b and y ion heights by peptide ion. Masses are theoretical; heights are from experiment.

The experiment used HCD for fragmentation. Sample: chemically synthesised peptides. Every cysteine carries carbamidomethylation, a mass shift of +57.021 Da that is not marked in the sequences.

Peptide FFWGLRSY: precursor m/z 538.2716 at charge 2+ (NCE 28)
mz 182.081 intens 130 (y1), mz 269.113 intens 30 (y2), mz 295.144 intens 190 (b2), mz 391.203 intens 90 (y6²⁺), mz 425.214 intens 40 (y3)
mz 464.737 intens 40 (y7²⁺), mz 481.223 intens 20 (b3), mz 538.298 intens 300 (y4), mz 595.320 intens 400 (y5), mz 781.399 intens 999 (y6)
mz 807.430 intens 10 (b6), mz 928.468 intens 100 (y7)

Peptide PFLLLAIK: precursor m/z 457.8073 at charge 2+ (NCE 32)
mz 147.113 intens 679 (y1), mz 245.128 intens 989 (b2), mz 260.197 intens 380 (y2), mz 331.234 intens 300 (y3), mz 358.213 intens 430 (b3)
mz 444.318 intens 290 (y4), mz 471.297 intens 380 (b4), mz 557.402 intens 430 (y5), mz 584.381 intens 190 (b5), mz 655.418 intens 190 (b6)
mz 670.486 intens 999 (y6), mz 817.555 intens 829 (y7)

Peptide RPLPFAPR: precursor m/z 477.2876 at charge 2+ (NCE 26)
mz 175.119 intens 140 (y1), mz 272.172 intens 50 (y2), mz 294.169 intens 50 (y5²⁺), mz 367.245 intens 50 (b3), mz 399.237 intens 40 (y7²⁺)
mz 587.330 intens 230 (y5), mz 611.366 intens 50 (b5), mz 682.404 intens 519 (b6), mz 779.456 intens 100 (b7), mz 797.467 intens 999 (y7)

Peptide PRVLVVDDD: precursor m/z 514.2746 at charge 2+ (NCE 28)
mz 134.045 intens 240 (y1), mz 233.660 intens 20 (b4²⁺), mz 249.072 intens 669 (y2), mz 254.161 intens 70 (b2), mz 283.195 intens 90 (b5²⁺)
mz 332.729 intens 90 (b6²⁺), mz 353.230 intens 30 (b3), mz 364.099 intens 330 (y3), mz 390.242 intens 250 (b7²⁺), mz 447.756 intens 400 (b8²⁺)
mz 463.167 intens 170 (y4), mz 466.314 intens 270 (b4), mz 562.235 intens 40 (y5), mz 565.382 intens 999 (b5), mz 664.450 intens 769 (b6)
mz 779.477 intens 519 (b7), mz 894.504 intens 180 (b8)

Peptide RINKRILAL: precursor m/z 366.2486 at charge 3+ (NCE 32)
mz 132.102 intens 799 (y1), mz 203.139 intens 160 (y2), mz 270.192 intens 80 (b2), mz 334.719 intens 999 (b5²⁺), mz 384.235 intens 50 (b3)
mz 391.261 intens 480 (b6²⁺), mz 447.803 intens 729 (b7²⁺), mz 483.322 intens 430 (b8²⁺), mz 512.330 intens 60 (b4), mz 585.408 intens 30 (y5)
mz 781.516 intens 50 (b6), mz 894.600 intens 40 (b7)